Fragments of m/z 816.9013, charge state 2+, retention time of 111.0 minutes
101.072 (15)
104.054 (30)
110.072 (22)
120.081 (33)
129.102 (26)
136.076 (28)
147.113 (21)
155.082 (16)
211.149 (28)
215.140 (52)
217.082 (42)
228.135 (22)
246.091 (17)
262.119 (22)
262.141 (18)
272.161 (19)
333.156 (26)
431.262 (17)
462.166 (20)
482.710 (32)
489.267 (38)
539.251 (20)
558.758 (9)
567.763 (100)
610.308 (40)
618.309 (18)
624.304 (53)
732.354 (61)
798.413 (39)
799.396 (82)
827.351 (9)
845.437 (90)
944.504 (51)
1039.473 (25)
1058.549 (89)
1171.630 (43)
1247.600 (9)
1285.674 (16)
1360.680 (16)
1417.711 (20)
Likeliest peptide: TDMNLNVINEGGIDK (near certain)
Mods: none; Intensity explained: 45%; Source protein: Protein Niban 2 (NIBAN2, Q96TA1); Species: Homo sapiens; Precursor neutral mass: 1631.788 Da; Stretches of unproven order: T1-D2, G11-I13
Fragment matches:
101.072 (15) [n/a]
104.054 (30) [immonium M]
110.072 (22) [n/a]
120.081 (33) [n/a]
129.102 (26) [y1-H2O]
136.076 (28) [n/a]
147.113 (21) [y1]
155.082 (16) [n/a]
211.149 (28) [n/a]
215.140 (52) [n/a]
217.082 (42) [b2]
228.135 (22) [internal NL]
246.091 (17) [internal MN]
262.119 (22) [n/a]
262.141 (18) [y2]
272.161 (19) [n/a]
333.156 (26) [n/a]
431.262 (17) [n/a]
462.166 (20) [b4]
482.710 (32) [n/a]
489.267 (38) [y5]
539.251 (20) [n/a]
558.758 (9) [n/a]
567.763 (100) [n/a]
610.308 (40) [n/a]
618.309 (18) [y6]
624.304 (53) [n/a]
732.354 (61) [y7]
798.413 (39) [n/a]
799.396 (82) [n/a]
827.351 (9) [n/a]
845.437 (90) [y8]
944.504 (51) [y9]
1039.473 (25) [n/a]
1058.549 (89) [y10]
1171.630 (43) [y11]
1247.600 (9) [n/a]
1285.674 (16) [y12]
1360.680 (16) [n/a]
1417.711 (20) [n/a]

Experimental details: The origin of the sample is Homo sapiens. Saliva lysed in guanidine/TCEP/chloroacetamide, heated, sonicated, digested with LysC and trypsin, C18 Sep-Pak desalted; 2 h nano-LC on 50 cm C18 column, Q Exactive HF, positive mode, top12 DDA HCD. The sample: material: stimulated saliva; extract: LysC and trypsin digest; method: nano-LC C18 reversed phase, Q Exactive HF, top12 DDA HCD. Dissociation method: HCD.